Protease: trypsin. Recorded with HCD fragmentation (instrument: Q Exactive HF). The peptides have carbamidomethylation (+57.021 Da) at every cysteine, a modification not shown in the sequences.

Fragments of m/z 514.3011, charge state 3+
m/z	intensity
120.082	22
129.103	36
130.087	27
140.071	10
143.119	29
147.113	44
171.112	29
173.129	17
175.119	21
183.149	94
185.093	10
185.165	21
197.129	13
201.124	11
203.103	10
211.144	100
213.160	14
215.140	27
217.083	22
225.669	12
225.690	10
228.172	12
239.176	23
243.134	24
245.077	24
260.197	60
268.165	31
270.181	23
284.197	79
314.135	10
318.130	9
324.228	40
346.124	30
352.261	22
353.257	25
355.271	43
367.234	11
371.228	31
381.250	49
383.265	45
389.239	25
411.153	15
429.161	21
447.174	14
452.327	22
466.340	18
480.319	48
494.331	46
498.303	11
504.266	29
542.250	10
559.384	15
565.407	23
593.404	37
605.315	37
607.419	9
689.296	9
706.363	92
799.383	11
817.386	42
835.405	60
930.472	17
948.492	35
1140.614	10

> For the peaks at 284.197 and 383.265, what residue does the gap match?
Between the peaks lies a gap of 99.068, matching valine (V), for which the residue mass is 99.068.

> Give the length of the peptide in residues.
Length: 14 residues.

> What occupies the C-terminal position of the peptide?
It is lysine (K).

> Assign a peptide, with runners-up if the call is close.
IGIVPLLETTDELK
Match confidence: secure
Not ruled out: none found

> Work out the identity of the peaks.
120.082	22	unknown
129.103	36	y1-H2O
130.087	27	y1-NH3
140.071	10	unknown
143.119	29	a2
147.113	44	y1
171.112	29	b2
173.129	17	unknown
175.119	21	unknown
183.149	94	internal-PL-CO
185.093	10	internal-TT-H2O
185.165	21	internal-IV-CO
197.129	13	internal-VP
201.124	11	unknown
203.103	10	internal-TT
211.144	100	internal-PL
213.160	14	internal-IV
215.140	27	internal-LE-CO
217.083	22	internal-TD
225.669	12	unknown
225.690	10	unknown
228.172	12	unknown
239.176	23	unknown
243.134	24	internal-LE
245.077	24	internal-DE
260.197	60	y2
268.165	31	unknown
270.181	23	internal-GIV
284.197	79	b3
314.135	10	unknown
318.130	9	internal-TTD
324.228	40	internal-PLL
346.124	30	internal-TDE
352.261	22	unknown
353.257	25	unknown
355.271	43	a4
367.234	11	internal-GIVP
371.228	31	y3-H2O
381.250	49	unknown
383.265	45	b4
389.239	25	y3
411.153	15	unknown
429.161	21	unknown
447.174	14	internal-ETTD
452.327	22	a5
466.340	18	unknown
480.319	48	b5
494.331	46	unknown
498.303	11	unknown
504.266	29	y4
542.250	10	unknown
559.384	15	unknown
565.407	23	a6
593.404	37	b6
605.315	37	y5
607.419	9	unknown
689.296	9	unknown
706.363	92	y6
799.383	11	unknown
817.386	42	y7-H2O
835.405	60	y7
930.472	17	y8-H2O
948.492	35	y8
1140.614	10	y10-H2O

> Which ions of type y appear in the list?
y1, y2, y3, y4, y5, y6, y7 and y8.

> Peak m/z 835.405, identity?
That's y7 at m/z 835.405, in other words the last 7 residues (ETTDELK), charge 1+.

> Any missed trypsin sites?
There are none.

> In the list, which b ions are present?
b2, b3, b4, b5 and b6.